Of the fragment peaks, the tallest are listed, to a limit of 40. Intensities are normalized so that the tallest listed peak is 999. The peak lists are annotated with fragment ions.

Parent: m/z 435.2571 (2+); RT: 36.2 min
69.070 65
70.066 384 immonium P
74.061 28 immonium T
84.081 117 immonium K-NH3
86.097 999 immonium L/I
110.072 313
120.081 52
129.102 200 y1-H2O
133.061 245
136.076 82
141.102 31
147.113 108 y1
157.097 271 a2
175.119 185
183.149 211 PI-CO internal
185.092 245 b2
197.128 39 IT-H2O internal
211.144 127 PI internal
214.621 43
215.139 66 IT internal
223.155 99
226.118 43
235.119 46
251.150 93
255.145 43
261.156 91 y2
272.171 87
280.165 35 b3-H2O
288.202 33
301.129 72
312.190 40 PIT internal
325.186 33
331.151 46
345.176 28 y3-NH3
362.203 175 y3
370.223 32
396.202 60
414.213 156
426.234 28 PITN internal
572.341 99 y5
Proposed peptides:
- SPIPITNK | 0.99
Mods: none | Chemical formula: C39H68N10O12 | Theoretical neutral mass: 868.5018 Da | Precursor error: -2.5 ppm | Bonds covered: 5 of 7 | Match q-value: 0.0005 | Protein match: Proteasome activator BLM10 (BLM10, P43583) | Order not shown by the fragments: S1-P2, P4-I5

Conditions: Taxon: Saccharomyces cerevisiae. Proteolytic enzyme: trypsin. The spectra were recorded on Q Exactive HF.